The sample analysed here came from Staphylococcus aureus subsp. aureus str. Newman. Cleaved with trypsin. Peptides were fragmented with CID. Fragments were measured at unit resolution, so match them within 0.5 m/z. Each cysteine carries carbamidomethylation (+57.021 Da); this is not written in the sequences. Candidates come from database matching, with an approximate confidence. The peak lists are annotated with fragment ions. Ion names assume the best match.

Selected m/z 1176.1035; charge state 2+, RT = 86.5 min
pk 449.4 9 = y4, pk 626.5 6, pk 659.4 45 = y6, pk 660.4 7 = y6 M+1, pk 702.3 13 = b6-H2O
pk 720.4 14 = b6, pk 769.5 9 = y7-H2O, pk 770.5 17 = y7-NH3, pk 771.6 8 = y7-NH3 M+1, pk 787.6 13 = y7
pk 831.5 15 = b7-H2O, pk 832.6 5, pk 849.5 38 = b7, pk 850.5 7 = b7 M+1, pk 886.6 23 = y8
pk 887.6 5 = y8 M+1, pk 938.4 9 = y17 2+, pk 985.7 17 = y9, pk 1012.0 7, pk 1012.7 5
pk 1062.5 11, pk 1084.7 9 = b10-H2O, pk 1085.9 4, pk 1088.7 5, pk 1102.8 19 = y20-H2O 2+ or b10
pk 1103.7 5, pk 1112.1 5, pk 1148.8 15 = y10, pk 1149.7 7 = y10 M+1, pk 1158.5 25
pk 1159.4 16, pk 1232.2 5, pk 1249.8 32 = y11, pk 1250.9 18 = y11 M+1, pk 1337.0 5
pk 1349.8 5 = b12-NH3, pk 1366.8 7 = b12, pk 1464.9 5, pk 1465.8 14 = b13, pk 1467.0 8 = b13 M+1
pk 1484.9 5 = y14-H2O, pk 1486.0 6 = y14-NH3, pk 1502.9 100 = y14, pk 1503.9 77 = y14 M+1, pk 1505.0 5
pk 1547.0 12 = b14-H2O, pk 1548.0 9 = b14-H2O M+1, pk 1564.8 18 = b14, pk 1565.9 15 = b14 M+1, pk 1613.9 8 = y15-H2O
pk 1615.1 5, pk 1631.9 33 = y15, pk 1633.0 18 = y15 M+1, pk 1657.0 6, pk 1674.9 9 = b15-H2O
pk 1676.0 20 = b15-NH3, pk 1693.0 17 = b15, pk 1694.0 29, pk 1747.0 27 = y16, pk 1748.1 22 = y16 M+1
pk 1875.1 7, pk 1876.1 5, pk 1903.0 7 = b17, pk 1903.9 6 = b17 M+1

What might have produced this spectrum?
EVTFKDEPGVTYVVQPISTNK
Certainty: probable

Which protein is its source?
Uncharacterized protein (NWMN_2285, A0A0H3KA90), residues 70 to 90.

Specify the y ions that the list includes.
y4, y6, y7, y8, y9, y10, y11, y14, y15, y16 and y17.

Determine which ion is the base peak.
The peak at m/z 1502.9 comes from y14, that is, the last 14 residues (PGVTYVVQPISTNK), charge 1+.